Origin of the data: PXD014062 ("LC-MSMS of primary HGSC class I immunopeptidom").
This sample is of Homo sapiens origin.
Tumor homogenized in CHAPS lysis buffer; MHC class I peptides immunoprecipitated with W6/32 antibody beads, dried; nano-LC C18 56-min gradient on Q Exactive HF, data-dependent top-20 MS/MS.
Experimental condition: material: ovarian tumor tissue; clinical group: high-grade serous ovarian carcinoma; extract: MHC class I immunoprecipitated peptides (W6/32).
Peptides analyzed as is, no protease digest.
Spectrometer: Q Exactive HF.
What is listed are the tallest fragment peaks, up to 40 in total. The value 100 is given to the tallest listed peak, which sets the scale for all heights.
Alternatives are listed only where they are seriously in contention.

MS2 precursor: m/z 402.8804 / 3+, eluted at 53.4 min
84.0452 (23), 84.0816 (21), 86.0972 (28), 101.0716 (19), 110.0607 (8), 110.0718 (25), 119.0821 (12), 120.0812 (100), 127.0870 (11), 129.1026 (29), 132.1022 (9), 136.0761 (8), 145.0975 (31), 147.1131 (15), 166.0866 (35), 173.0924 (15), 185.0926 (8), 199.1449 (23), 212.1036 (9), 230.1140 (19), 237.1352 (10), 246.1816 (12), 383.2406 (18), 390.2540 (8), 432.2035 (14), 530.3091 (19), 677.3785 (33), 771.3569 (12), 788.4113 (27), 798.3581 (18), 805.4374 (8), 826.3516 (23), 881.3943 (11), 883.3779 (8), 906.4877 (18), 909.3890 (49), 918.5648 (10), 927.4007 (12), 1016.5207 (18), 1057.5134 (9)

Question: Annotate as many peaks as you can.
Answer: y1+ 147.1131 | y2+ 246.1816 | y3+ 383.2406 | y4+ 530.3091 | y5+ 677.3785 | y6+ 805.4374 | y7+ 906.4877 | b2+ 173.0924 | y1-H2O+ 129.1026 | y6-NH3+ 788.4113 | a2+ 145.0975 | TQ-H2O internal 212.1036 | TQ internal 230.1140 | HV internal 237.1352 | FFH internal 432.2035 | immonium Q-NH3 84.0452 | immonium K-NH3 84.0816 | immonium Q 101.0716 | immonium H 110.0718 | immonium F 120.0812

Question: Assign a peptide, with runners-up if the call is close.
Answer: ATQTQFFHVK [high]

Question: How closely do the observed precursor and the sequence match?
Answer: Theory gives m/z 402.8804; the error is then +0.1 ppm.